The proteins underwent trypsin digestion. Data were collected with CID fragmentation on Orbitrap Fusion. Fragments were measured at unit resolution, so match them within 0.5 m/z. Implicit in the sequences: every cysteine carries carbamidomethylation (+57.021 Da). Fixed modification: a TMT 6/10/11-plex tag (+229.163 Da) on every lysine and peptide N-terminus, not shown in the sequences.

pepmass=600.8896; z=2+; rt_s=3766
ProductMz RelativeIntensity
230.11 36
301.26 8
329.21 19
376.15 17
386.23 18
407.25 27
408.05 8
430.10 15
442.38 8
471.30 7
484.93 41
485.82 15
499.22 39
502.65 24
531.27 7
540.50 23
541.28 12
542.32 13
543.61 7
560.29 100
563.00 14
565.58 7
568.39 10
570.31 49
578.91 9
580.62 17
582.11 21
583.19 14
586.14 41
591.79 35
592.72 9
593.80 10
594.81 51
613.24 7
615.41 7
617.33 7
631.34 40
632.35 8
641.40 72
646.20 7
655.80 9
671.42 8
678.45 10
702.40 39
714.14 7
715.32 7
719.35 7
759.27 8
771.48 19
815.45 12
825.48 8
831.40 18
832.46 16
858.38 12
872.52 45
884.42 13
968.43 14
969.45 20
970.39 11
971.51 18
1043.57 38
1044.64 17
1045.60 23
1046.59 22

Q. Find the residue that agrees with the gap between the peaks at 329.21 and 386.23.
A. A residue mass of 57.02, that of glycine (G), matches the observed gap of 57.02.

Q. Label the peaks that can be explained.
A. 376.15 y1 +K, 560.29 y3 +PS, 631.34 y4 +A, 702.40 y5 +A, 815.45 y6 +L, 872.52 y7 +G, 329.21 b1 +V, 386.23 b2 +G, 499.22 b3 +L, 570.31 b4 +A, 641.40 b5 +A, 825.48 b7 +PS, 301.26 a1, 471.30 a3, 542.32 y3-H2O or a4, 591.79 precursor-H2O 2+, 632.35 y4 iso1

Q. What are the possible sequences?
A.
1. VGLAAPSK, almost certain